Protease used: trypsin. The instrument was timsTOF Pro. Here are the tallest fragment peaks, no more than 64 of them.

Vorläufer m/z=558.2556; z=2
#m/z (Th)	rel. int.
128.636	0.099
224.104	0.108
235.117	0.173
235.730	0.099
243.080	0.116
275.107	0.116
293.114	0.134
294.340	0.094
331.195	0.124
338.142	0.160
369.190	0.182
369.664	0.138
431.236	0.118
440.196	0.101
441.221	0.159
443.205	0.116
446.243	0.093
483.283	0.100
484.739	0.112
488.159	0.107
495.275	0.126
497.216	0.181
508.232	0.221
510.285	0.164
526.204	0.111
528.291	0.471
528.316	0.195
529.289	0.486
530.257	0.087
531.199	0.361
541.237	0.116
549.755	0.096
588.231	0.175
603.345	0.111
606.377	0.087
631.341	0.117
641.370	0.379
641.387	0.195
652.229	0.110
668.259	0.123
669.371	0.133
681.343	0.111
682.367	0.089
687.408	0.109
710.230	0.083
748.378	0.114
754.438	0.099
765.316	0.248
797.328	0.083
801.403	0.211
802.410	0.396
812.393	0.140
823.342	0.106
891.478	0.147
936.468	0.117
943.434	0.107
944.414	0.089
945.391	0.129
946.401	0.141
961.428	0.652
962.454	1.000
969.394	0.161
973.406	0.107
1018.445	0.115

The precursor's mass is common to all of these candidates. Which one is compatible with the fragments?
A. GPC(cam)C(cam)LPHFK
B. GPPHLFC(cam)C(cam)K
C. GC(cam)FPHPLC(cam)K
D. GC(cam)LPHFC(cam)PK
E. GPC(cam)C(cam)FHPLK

Answer: A (GPC(cam)C(cam)LPHFK).

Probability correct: 0.99
Matched peaks:
y7+ 961.428
y4+ 528.291
y5+ 641.370
internal PC(cam)C(cam)L 531.199
internal C(cam)LPH 508.232
y6+ 801.403
b5+ 588.231
b8+ 969.394
y3+ 431.236
y7-NH3+ 944.414